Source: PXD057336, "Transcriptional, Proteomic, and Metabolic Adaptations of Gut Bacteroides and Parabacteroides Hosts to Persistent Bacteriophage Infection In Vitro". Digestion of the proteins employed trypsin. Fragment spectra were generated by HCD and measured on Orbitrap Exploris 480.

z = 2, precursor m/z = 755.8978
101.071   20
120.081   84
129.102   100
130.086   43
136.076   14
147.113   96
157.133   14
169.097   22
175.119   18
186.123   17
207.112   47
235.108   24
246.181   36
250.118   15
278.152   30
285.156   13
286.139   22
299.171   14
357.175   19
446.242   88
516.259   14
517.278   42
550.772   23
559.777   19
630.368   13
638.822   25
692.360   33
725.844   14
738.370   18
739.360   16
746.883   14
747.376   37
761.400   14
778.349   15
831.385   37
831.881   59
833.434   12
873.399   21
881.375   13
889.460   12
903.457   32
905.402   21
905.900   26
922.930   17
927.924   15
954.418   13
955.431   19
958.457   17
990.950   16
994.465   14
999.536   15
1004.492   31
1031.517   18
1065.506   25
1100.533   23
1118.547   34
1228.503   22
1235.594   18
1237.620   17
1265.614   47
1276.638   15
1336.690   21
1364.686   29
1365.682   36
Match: LLRDEFEQSFVK
Posterior probability: 45%
Lower-ranked matches: ILRDEFEQSFVK, probability 45%
The I/L forms fit the peaks equally well.
Peaks accounted for (top candidate): 147.113: y1 | 246.181: y2 | 903.457: b7 | 1031.517: b8 | 516.259: b8++ | 1118.547: b9 | 559.777: b9++ | 1265.614: b10 | 1364.686: b11 | 129.102: y1-H2O | 130.086: y1-NH3 | 1100.533: b9-H2O | 550.772: b9-H2O++ | 1237.620: a10 | 1336.690: a11 | 101.071: imm Q | 120.081: imm F | 1365.682: b11 isotope